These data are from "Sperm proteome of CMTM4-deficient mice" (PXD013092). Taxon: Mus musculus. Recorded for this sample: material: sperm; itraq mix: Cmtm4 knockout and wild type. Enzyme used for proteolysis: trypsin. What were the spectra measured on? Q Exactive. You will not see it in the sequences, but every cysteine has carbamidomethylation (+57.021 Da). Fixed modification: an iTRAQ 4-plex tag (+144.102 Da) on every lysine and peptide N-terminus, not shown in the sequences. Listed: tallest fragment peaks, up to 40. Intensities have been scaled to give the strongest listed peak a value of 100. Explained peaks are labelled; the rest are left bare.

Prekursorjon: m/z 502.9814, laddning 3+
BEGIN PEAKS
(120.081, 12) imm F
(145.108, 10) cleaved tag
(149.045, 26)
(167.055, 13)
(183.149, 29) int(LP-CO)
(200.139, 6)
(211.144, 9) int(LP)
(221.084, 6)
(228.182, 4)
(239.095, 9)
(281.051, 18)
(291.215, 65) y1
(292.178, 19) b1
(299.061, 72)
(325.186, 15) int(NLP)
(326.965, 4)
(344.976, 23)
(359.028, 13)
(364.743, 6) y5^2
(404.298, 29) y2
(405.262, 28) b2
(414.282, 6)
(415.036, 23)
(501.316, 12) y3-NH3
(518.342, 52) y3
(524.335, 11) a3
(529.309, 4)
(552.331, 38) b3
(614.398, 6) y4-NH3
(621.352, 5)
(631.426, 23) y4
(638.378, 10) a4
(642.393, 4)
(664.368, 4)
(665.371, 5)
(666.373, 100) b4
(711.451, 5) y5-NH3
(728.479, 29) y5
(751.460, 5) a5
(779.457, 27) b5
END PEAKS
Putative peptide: FLFNLPLNIK (almost certain)
Modified residues: only the fixed ones; Chemical formula: C69[13C]6H119N15[15N]2O15; Calculated monoisotopic mass: 1505.9214 Da; Precursor error: +0.7 ppm; Protein match: Exocyst complex component 2 (Exoc2, Q9D4H1); Protein positions: 282-291; Species: Mus musculus; Measured neutral mass: 1505.922 Da; Order not fixed by the main ion series: none